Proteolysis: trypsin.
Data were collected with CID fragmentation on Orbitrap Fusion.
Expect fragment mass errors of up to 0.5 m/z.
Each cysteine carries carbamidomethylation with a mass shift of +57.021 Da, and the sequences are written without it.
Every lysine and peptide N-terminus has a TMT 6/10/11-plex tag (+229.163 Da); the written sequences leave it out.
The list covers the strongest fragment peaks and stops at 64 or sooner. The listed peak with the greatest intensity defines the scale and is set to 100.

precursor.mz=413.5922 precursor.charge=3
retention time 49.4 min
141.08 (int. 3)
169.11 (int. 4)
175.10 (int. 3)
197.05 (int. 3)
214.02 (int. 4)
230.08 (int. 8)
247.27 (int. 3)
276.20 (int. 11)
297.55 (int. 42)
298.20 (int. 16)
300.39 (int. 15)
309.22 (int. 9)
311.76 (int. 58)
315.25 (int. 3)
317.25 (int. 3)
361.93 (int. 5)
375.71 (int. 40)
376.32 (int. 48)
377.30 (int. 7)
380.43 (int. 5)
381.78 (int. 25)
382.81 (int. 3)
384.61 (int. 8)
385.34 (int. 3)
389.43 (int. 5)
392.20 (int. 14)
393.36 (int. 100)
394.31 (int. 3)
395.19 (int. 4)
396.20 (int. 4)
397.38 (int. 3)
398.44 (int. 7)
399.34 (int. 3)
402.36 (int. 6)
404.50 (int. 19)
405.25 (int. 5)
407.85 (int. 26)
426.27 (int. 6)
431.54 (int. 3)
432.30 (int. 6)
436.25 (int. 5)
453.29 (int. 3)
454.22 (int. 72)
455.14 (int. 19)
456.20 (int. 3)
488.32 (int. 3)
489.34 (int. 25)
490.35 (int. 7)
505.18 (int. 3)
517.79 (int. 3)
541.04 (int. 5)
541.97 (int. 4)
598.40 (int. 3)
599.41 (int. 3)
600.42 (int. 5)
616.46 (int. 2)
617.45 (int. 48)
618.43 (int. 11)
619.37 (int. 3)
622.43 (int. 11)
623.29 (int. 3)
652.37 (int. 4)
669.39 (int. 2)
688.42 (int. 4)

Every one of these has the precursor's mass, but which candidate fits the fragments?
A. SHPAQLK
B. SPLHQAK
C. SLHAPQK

Pick A, SHPAQLK.

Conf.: very strong
Identified fragments:
- b3^2+, 276.20
- y3^2+, 309.22
- b4^2+, 311.76
- b1, 317.25
- b5^2+, 375.71
- y1, 376.32
- y1 M+1, 377.30
- y5^2+, 393.36
- precursor-H2O^3+, 407.85
- a2, 426.27
- b6^2+, 432.30
- b2-H2O, 436.25
- b2, 454.22
- b2 M+1, 455.14
- y2, 489.34
- y2 M+1, 490.35
- y3-H2O, 599.41
- y3-NH3, 600.42
- y3, 617.45
- y3 M+1, 618.43
- b4, 622.43
- b4 M+1, 623.29
- y4, 688.42